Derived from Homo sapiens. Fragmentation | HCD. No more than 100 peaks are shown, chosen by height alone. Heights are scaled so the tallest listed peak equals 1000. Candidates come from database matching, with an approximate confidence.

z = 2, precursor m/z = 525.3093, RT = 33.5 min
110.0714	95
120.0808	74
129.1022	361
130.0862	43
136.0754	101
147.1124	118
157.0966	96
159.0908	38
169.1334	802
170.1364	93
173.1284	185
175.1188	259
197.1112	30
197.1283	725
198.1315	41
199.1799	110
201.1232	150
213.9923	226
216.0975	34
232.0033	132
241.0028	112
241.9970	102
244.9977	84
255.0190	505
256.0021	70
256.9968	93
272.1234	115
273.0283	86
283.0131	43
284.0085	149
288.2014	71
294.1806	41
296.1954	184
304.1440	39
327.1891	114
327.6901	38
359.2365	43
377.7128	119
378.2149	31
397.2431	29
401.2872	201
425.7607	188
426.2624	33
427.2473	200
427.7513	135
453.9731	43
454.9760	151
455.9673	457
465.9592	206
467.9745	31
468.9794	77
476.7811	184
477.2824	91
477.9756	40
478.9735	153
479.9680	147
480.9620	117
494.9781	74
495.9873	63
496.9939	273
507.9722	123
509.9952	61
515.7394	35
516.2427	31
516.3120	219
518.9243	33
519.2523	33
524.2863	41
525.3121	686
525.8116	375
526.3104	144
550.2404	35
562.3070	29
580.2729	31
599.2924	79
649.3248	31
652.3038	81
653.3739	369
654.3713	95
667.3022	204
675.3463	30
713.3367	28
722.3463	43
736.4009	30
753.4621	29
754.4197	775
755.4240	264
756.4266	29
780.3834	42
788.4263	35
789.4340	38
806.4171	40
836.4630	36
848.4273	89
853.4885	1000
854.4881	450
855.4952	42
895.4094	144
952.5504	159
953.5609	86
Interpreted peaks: {"110.0714": "imm. H", "169.1334": "a2", "170.1364": "a2 isotope", "173.1284": "internal VT-CO", "175.1188": "y1", "197.1283": "b2", "198.1315": "b2 isotope", "201.1232": "internal VT", "288.2014": "y2", "296.1954": "b3", "327.1891": "y5^2+", "327.6901": "y5^2+ isotope", "377.7128": "y6^2+", "378.2149": "y6^2+ isotope", "397.2431": "b4", "401.2872": "y3", "427.2473": "y7^2+", "427.7513": "y7^2+ isotope", "476.7811": "y8^2+", "477.2824": "y8^2+ isotope", "516.3120": "y4", "649.3248": "b6", "653.3739": "y5", "654.3713": "y5 isotope", "736.4009": "y6-H2O", "754.4197": "y6", "755.4240": "y6 isotope", "756.4266": "y6 2nd isotope", "836.4630": "y7-NH3", "853.4885": "y7", "854.4881": "y7 isotope", "855.4952": "y7 2nd isotope", "952.5504": "y8", "953.5609": "y8 isotope"}
First choice: PVVTHDLLR (very strong)
Modifications: none | Elemental formula: C47H80N14O13 | Theoretical neutral mass: 1048.6029 Da | Mass error: +1.1 ppm | Bond coverage: 8 of 8 | From protein: E3 ubiquitin-protein ligase HECTD1 (HECTD1, Q9ULT8) | Location: 291-299 | Species: Homo sapiens | Precursor neutral mass: 1048.604 Da